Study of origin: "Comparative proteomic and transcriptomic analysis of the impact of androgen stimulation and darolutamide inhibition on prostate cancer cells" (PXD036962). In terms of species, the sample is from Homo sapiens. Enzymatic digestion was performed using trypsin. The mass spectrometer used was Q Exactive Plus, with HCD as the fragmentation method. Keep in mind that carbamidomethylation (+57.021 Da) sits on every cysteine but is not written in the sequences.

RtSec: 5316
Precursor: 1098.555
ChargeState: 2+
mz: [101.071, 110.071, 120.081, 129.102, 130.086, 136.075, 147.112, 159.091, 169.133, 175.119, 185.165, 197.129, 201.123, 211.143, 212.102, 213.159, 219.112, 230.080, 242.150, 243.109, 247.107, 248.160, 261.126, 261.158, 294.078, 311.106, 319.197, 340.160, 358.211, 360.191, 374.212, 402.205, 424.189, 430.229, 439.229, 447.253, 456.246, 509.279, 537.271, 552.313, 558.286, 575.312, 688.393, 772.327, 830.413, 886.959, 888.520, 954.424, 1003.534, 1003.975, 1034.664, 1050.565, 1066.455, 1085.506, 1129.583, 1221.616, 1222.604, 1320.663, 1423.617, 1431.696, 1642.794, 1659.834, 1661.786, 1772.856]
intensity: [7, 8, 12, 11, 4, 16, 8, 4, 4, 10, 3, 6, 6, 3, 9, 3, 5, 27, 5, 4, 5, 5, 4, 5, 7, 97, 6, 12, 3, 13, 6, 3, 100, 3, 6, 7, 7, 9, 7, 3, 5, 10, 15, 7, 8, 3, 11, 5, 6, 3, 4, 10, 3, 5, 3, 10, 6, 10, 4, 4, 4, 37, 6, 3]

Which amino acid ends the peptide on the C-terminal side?
K, that is, lysine.

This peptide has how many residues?
Number of residues: 18.

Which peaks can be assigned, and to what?
147.112 = y1, 248.160 = y2, 319.197 = y3, 447.253 = y4, 575.312 = y5, 688.393 = y6, 888.520 = y8, 1003.534 = y9, 1221.616 = y10, 1320.663 = y11, 1659.834 = y14, 830.413 = y14++, 886.959 = y15++, 311.106 = b2, 424.189 = b3, 537.271 = b4, 129.102 = y1-H2O, 130.086 = y1-NH3, 430.229 = y4-NH3, 558.286 = y5-NH3, 1431.696 = y12-NH3, 1642.794 = y14-NH3, 247.107 = b2-CH4SO, 360.191 = b3-CH4SO, 509.279 = a4, 201.123 = int(SI), 211.143 = int(LP), 212.102 = int(PN), 242.150 = int(IQ), 243.109 = int(NQ), 261.126 = int(M(ox)L), 340.160 = int(PNQ), 374.212 = int(M(ox)LL), 439.229 = int(PNQV), 772.327 = int(PNQVW(diox)D), 101.071 = Imm-Q, 136.075 = Imm-Y, 159.091 = Imm-W

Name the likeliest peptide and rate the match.
YM(ox)LLPNQVW(diox)DSIIQQATK - very likely

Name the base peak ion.
m/z 424.189 is identified as b3, representing the first 3 residues (YML), charge 1+.

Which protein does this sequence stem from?
Exportin-1 (XPO1, O14980), residues 657 to 674.